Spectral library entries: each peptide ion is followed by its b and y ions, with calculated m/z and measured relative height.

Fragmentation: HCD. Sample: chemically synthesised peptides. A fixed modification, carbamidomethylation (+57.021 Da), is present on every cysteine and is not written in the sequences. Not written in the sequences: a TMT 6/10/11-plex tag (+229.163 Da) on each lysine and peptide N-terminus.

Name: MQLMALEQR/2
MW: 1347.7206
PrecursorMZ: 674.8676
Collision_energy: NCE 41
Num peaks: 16
175.119 799 y1
303.178 999 y2
361.211 559 b1
374.195 20 y6++
432.220 80 y3
489.269 969 b2
545.304 90 y4
602.353 969 b3
616.341 140 y5
733.394 919 b4
747.382 200 y6
804.431 829 b5
860.466 160 y7
917.515 170 b6
988.524 160 y8
1046.558 90 b7

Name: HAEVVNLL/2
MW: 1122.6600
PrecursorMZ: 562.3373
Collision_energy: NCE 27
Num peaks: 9
245.186 40 y2
333.692 100 b4++
359.229 20 y3
383.226 150 b5++
440.248 999 b6++
496.790 410 b7++
666.377 80 b4
765.446 80 b5
879.489 60 b6

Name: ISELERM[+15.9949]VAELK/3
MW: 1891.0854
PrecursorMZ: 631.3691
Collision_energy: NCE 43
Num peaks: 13
343.254 549 b1
376.276 929 y1
430.286 290 b2
479.282 519 b6++
489.360 809 y2
546.326 40 y7++
559.329 999 b3
618.402 539 y3
672.413 659 b4
689.440 779 y4
788.508 300 y5
801.456 509 b5
1516.824 120 b11

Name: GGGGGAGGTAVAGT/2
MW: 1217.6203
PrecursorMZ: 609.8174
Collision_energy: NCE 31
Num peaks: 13
120.066 59 y1
177.087 39 y2
248.124 39 y3
347.193 59 y4
458.256 39 b4
515.278 59 b5
586.315 235 b6
643.336 98 b7
700.358 157 b8
801.405 255 b9
872.442 999 b10
971.511 490 b11
1042.548 157 b12